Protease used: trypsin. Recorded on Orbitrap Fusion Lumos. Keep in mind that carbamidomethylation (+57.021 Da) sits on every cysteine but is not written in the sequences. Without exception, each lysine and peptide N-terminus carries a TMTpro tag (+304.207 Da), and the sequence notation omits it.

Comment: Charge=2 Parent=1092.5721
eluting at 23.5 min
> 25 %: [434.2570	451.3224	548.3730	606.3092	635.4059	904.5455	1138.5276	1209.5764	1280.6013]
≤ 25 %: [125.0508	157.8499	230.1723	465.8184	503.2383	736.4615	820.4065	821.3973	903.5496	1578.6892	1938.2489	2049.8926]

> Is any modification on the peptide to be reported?
No reportable modification.

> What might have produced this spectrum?
EGDGSATTDAAPATSPK
Conf.: 0.99
Other candidates: none

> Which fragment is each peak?
b1 at 434.2570, y1 at 451.3224, y2 at 548.3730, b3 at 606.3092, y3 at 635.4059, y4 at 736.4615, b6 at 821.3973, y6 at 904.5455, b9 at 1138.5276, b10 at 1209.5764, b11 at 1280.6013